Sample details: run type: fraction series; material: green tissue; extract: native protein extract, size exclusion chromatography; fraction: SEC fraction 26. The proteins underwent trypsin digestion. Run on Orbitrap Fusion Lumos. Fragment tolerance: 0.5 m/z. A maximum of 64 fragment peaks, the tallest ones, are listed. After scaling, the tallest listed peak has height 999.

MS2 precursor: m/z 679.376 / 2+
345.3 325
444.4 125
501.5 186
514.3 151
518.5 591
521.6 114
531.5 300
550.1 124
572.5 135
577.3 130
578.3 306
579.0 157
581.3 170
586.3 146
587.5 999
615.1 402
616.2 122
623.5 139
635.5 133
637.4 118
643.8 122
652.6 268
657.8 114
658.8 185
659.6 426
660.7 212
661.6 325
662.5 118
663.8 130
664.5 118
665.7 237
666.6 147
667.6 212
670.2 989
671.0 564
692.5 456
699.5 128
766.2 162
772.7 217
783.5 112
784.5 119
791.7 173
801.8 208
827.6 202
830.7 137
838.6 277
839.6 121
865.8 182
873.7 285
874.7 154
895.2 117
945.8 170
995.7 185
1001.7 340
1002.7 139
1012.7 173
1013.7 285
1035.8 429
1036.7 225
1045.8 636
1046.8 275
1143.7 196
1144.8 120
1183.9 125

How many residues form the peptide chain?
It has 13 residues.

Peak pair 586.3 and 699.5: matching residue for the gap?
The residue matching the gap of 113.2 is leucine or isoleucine (L/I), residue mass 113.1.

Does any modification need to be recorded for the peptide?
None.

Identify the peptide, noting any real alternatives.
ALQGDTLQSVGLR
How sure: near certain

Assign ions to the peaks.
y11 2+ (587.5); precursor-H2O 2+ (670.2); y10 (1045.8); y6 (659.6); y3 (345.3); y5 (531.5); y8 (873.7); b10 (1013.7); y10 13C (1046.8); y7 (772.7); y6 13C (660.7); b8 (827.6); b10-H2O (995.7); y8 13C (874.7); b6 (586.3); b7 (699.5); b12 (1183.9); y4 (444.4)

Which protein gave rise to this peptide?
Protein kinase domain-containing protein (SELMODRAFT_11327, D8RTP7), residues 18 to 30 (other genes whose proteins hold it: 1).

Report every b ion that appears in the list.
b6, b7, b8, b10 and b12.

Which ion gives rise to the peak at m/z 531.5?
The annotation at m/z 531.5 is y5, which stands for the last 5 residues (SVGLR), charge 1+.

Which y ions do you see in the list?
y3, y4, y5, y6, y7, y8, y10 and y11.